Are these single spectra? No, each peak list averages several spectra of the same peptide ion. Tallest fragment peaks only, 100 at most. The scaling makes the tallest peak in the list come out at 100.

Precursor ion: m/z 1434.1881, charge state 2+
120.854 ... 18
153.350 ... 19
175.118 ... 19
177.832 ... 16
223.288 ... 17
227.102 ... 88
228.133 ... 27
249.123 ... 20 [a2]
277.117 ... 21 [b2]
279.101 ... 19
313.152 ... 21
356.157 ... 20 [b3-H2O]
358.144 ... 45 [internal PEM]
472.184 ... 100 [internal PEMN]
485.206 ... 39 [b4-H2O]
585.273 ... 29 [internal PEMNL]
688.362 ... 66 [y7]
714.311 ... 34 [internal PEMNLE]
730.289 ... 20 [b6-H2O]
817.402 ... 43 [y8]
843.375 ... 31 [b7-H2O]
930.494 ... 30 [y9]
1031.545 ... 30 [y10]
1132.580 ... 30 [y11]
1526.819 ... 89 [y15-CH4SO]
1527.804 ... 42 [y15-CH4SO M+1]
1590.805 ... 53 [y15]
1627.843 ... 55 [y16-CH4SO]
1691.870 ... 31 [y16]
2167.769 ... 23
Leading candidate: EFPEMNLESVTPM(+15.99)TLTTLEGGNLEAK (probable, 90%)
Mods: oxidation on M13
Molecular formula: C123H199N29O45S2
Share of listed intensity explained: 76%
Cleavages seen: 8 of 25
Protein's organism: Homo sapiens

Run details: The sample under study is from Homo sapiens. The peptide ions were fragmented by HCD.